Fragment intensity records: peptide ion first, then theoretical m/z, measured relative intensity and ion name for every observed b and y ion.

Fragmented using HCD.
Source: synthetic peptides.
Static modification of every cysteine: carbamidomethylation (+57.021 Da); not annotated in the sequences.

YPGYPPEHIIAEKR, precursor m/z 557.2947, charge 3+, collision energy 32
175.119 8 y1
261.123 5 b2
303.214 12 y2
318.145 13 b3
433.764 6 y7^2+
471.211 6 b8^2+
481.208 3 b4
498.285 1 y8^2+
527.753 1 b9^2+
546.812 12 y9^2+
578.261 1 b5
595.338 100 y10^2+
616.378 20 y5
676.870 4 y11^2+
705.380 13 y12^2+
729.462 10 y6
748.383 1 b13^2+
753.907 7 y13^2+
804.356 3 b7
866.521 4 y7
941.415 3 b8
995.563 2 y8
1092.616 9 y9
1189.669 3 y10

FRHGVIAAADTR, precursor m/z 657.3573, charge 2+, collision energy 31
175.119 5 y1
276.167 100 y2
304.177 6 b2
426.746 1 b8^2+
441.236 1 b3
462.231 1 y4
505.773 5 y10^2+
519.778 1 b10^2+
533.268 1 y5
570.301 1 b11^2+
597.326 1 b5
604.305 2 y6
710.410 2 b6
717.389 2 y7
781.447 1 b7
816.457 1 y8
852.484 2 b8
873.479 4 y9
923.521 2 b9
1010.538 12 y10
1038.548 70 b10
1139.596 1 b11

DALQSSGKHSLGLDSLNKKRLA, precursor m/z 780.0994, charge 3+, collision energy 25
187.071 24 b2
300.155 23 b3
428.214 15 b4
465.298 37 y8^2+
487.335 15 y4
562.788 9 b11^2+
607.864 10 y11^2+
615.430 8 y5
705.355 24 b14^2+
707.922 8 y13^2+
729.473 14 y6
748.871 15 b15^2+
776.452 45 y14^2+
805.413 8 b16^2+
862.434 10 b17^2+
869.010 33 y16^2+
912.526 57 y17^2+
926.482 11 b18^2+
929.589 9 y8
956.042 100 y18^2+
1020.071 54 y19^2+
1044.616 11 y9
1076.614 11 y20^2+

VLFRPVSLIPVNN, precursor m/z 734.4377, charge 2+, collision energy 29
133.061 2 y1
247.104 30 y2
346.172 3 y3
443.225 67 y4
456.787 2 b8^2+
516.329 3 b4
556.309 3 y5
799.482 2 b7
912.567 14 b8
1025.651 100 b9
1221.772 13 b11

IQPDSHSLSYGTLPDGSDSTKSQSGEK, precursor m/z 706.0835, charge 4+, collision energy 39
147.113 60 y1
242.150 100 b2
318.153 17 y6^2+
333.177 16 y3
420.209 24 y4
476.241 8 y9^2+
548.267 9 y5
605.781 36 y12^2+
635.299 69 y6
663.294 32 y13^2+
678.321 12 b6
711.821 64 y14^2+
763.394 29 y7
864.442 14 y8
951.474 25 y9
1066.501 12 y10
1210.555 30 y12
1325.582 18 y13
1422.634 53 y14

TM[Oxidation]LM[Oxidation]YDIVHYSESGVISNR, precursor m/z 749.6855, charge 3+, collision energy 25
175.119 4 y1
249.090 32 b2
362.174 5 b3
489.278 11 y4
509.210 7 b4
568.759 6 b9^2+
624.802 18 y11^2+
674.336 11 y12^2+
730.878 10 y13^2+
732.400 12 y7
788.392 13 y14^2+
869.923 30 y15^2+
943.441 46 y16^2+
948.474 16 y9
999.983 100 y17^2+
1111.538 19 y10

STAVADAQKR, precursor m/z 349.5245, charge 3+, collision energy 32
175.119 65 y1
189.087 12 b2
251.658 12 y4^2+
303.214 11 y2
309.172 11 y5^2+
344.690 19 y6^2+
394.225 8 y7^2+
429.743 2 y8^2+
431.272 9 y3
502.310 56 y4
617.337 45 y5
688.374 100 y6
787.442 9 y7

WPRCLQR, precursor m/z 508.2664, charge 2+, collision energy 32
175.119 100 y1
303.178 12 y2
366.700 20 y5^2+
415.227 40 y6^2+
576.292 28 y4
841.414 40 b6

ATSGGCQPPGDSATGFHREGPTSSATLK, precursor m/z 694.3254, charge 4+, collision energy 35
147.113 45 y1
173.092 40 b2
260.124 3 b3
260.197 31 y2
361.245 25 y3
374.167 10 b5
432.282 12 y4
519.314 7 y5
534.198 8 b6
573.809 8 y11^2+
582.964 5 y17^3+
640.313 7 y19^3+
642.339 15 y12^2+
662.256 19 b7
672.664 52 y20^3+
705.015 86 y21^3+
715.873 13 y13^2+
744.384 44 y14^2+
759.309 6 b8
794.908 38 y15^2+
804.446 5 y8
830.426 23 y16^2+
861.468 12 y9
873.942 35 y17^2+
931.456 17 y18^2+
959.966 48 y19^2+
990.510 11 y10
1008.493 100 y20^2+
1057.019 74 y21^2+
1146.611 8 y11
1283.670 12 y12

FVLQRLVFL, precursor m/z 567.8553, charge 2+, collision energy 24
132.102 8 y1
247.144 49 b2
279.170 100 y2
322.698 1 b5^2+
360.228 7 b3
378.239 4 y3
379.240 12 b6^2+
388.245 1 y6^2+
428.774 18 b7^2+
444.787 16 y7^2+
491.323 1 y4
494.321 1 y8^2+
502.308 21 b8^2+
644.388 6 b5
647.424 9 y5
757.472 19 b6
775.482 18 y6
856.540 97 b7
888.567 74 y7
987.635 4 y8
1003.609 13 b8

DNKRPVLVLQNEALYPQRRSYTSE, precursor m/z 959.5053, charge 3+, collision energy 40
148.060 19 y1
230.077 17 b2
235.092 22 y2
412.243 19 b7^2+
461.777 28 b8^2+
514.273 52 b4
518.319 16 b9^2+
562.278 21 y9^2+
582.348 21 b10^2+
611.326 8 b5
639.370 11 b11^2+
643.810 16 y10^2+
700.352 10 y11^2+
703.891 22 b12^2+
710.394 21 b6
735.870 68 y12^2+
739.410 8 b13^2+
742.337 16 y6
800.392 11 y13^2+
823.478 45 b7
922.547 67 b8
1027.519 18 y17^2+
1035.631 41 b9
1084.061 22 y18^2+
1123.549 16 y9
1163.690 13 b10
1182.121 100 y20^2+
1406.775 11 b12

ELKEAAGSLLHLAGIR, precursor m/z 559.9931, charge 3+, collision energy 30
175.119 4 y1
243.134 2 b2
288.203 1 y2
333.706 19 y6^2+
345.224 4 y3
371.229 1 b3
390.248 4 y7^2+
416.262 16 y4
446.790 1 y8^2+
490.306 2 y9^2+
500.271 3 b4
518.817 6 y10^2+
529.346 21 y5
554.335 100 y11^2+
571.309 1 b5
575.317 4 b11^2+
589.854 17 y12^2+
631.859 1 b12^2+
642.346 1 b6
654.375 21 y13^2+
666.405 20 y6
718.423 14 y14^2+
752.430 1 b15^2+
779.489 6 y7
786.399 2 b8
899.483 3 b9
1012.567 2 b10
1036.626 2 y10

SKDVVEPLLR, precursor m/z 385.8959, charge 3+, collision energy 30
166.084 1 b3^2+
175.119 24 y1
216.134 7 b2
249.674 33 y4^2+
288.203 22 y2
331.161 12 b3
401.287 26 y3
430.230 32 b4
498.340 100 y4
529.298 14 b5
627.382 10 y5

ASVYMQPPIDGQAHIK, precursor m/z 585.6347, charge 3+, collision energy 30
147.113 6 y1
159.076 8 b2
258.145 6 b3
260.197 3 y2
384.704 1 y7^2+
397.256 2 y3
421.208 3 b4
468.293 2 y4
489.772 11 y9^2+
538.298 100 y10^2+
552.249 2 b5
602.328 1 y11^2+
653.373 11 y6
680.307 2 b6
749.380 5 y13^2+
768.400 15 y7
881.484 4 y8
978.537 15 y9
1075.589 40 y10